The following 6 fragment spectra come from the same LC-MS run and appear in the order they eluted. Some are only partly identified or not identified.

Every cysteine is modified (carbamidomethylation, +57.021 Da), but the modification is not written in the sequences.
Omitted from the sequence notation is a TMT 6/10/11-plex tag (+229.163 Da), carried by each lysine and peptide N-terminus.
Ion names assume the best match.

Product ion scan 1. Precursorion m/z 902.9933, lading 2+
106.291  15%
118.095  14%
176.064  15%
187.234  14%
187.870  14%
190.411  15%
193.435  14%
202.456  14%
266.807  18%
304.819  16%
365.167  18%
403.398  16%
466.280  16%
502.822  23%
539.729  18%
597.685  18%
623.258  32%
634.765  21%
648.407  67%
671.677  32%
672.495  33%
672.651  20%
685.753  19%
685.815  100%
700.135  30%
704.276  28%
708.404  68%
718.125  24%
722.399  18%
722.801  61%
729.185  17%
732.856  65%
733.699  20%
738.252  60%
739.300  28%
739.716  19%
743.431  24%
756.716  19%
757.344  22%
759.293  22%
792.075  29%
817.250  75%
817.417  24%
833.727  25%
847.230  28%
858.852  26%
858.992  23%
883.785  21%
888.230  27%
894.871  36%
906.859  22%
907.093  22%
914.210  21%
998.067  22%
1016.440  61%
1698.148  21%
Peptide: none found

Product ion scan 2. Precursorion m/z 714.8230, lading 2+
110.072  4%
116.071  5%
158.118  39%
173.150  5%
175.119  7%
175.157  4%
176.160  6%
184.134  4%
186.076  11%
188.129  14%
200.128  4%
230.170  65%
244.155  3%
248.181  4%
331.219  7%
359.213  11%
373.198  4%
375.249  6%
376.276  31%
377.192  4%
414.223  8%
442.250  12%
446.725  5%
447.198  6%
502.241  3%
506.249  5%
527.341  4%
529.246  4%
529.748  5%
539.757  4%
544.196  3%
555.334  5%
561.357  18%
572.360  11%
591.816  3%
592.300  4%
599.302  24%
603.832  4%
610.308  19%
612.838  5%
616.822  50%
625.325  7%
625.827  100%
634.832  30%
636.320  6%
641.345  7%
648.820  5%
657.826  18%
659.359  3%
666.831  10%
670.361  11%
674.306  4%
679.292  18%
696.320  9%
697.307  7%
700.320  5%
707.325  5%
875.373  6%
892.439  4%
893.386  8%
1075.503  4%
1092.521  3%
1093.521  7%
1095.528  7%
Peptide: no peptide assigned

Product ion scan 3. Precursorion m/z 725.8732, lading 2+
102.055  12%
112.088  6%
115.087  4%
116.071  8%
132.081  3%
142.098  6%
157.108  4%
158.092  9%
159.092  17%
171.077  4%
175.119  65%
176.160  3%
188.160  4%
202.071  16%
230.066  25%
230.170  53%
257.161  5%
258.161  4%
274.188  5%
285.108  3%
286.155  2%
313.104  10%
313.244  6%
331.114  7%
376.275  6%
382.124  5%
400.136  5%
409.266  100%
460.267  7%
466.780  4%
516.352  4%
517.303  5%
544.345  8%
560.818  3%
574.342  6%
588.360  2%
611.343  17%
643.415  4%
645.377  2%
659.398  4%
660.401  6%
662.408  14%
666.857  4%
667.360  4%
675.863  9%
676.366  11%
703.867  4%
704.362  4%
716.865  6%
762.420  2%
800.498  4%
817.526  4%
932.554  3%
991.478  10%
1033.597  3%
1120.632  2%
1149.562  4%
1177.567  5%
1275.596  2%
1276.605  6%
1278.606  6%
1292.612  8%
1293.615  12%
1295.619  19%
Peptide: not identified

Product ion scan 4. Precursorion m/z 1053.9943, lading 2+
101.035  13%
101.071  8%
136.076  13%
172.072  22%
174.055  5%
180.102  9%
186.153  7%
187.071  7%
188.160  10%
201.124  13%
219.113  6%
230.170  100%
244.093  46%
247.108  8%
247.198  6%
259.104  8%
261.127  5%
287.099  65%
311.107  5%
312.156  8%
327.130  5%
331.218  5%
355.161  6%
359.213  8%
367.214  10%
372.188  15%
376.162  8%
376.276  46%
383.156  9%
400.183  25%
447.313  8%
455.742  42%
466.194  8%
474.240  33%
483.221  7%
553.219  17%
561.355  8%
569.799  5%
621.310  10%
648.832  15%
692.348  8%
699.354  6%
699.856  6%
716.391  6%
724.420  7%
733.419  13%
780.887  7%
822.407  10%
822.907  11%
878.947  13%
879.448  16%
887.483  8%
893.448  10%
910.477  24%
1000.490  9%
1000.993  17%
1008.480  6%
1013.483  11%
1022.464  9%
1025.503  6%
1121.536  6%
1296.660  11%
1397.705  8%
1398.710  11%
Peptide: unassigned
Some peaks fit a peptide that may have been co-isolated: EDFASNEVVYYNAK/2 at m/z 1054.04, with 376.276 = y1, 447.313 = y2, 474.240 = b2, 561.355 = y3, 621.310 = b3, 692.348 = b4, 724.420 = y4, 887.483 = y5, 1022.464 = b7, 1121.536 = b8

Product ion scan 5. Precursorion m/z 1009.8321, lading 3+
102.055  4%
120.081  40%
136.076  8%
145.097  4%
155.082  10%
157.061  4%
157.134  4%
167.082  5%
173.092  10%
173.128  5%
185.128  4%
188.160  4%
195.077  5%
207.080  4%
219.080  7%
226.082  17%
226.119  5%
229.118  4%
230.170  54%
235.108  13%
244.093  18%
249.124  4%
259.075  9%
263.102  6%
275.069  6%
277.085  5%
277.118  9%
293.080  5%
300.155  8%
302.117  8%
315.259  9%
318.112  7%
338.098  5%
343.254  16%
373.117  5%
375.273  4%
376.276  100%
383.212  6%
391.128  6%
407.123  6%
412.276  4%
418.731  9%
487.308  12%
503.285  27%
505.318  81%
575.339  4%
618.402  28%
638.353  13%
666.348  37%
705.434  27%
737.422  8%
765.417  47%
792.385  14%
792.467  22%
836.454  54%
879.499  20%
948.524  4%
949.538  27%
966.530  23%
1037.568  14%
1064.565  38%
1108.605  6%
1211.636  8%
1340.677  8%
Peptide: unknown

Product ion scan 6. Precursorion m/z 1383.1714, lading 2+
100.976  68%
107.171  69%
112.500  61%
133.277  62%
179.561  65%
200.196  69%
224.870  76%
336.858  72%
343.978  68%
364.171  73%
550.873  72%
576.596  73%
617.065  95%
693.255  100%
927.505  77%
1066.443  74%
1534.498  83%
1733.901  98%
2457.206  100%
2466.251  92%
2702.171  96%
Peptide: unknown

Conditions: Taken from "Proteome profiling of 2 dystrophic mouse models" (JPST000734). Source species: Mus musculus. Muscle cryosections lysed in SDS, filter-aided digestion with trypsin, TMT10plex labelling, IPG-IEF pH 3.7-4.9 peptide fractionation; nanoLC C18 with DMSO/formic acid gradient, Q Exactive data-dependent top-5 HCD. Recorded for this sample: strain: C57BL/6 background; material: tibialis anterior muscle; health: mixed: healthy and Duchenne muscular dystrophy models; time: 80 weeks of age; multiplexed genotypes: wild type, mdx, mdx52 (3 mice each); fraction: IEF fraction 23. Peptides were generated by digestion with trypsin. The instrument in this experiment was Q Exactive; ions were fragmented by HCD.